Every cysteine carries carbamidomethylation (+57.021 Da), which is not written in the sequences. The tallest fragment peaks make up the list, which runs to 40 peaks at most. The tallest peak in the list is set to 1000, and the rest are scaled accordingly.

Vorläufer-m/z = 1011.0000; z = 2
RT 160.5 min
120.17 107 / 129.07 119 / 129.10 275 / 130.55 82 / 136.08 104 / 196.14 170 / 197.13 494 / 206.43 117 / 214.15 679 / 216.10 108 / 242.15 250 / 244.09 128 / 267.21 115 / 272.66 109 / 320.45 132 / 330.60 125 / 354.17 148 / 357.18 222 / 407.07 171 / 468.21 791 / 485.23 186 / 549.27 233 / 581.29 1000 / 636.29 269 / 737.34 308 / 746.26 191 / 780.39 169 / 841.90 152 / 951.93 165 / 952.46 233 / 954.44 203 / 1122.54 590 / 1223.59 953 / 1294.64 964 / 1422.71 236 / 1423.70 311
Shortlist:
1. QIENLQATLGSQTSSWEK picked at isotope +1	0.85
2. none of these	0.15
Monoisotopic mass: 2018.9909 Da
Cleavages seen: 9 of 17
Source protein: TATA element modulatory factor (TMF1, P82094)
Organism: Homo sapiens
Precursor neutral mass: 2019.985 Da (M+1 peak)
Peak identities: 129.10 y1-H2O; 214.15 a2; 216.10 internal SQ; 242.15 b2; 244.09 internal EN; 354.17 b3-NH3; 357.18 internal IEN; 468.21 b4-NH3; 485.23 b4; 549.27 y4; 581.29 b5-NH3; 636.29 y5; 737.34 y6; 780.39 b7-NH3; 1122.54 y10; 1223.59 y11; 1294.64 y12; 1422.71 y13

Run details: The sample derives from Homo sapiens. Sample conditions: strain: HEK293T; material: cells; method: Q Exactive, data-dependent MS/MS. Proteins were digested with trypsin. The data were collected using HCD fragmentation.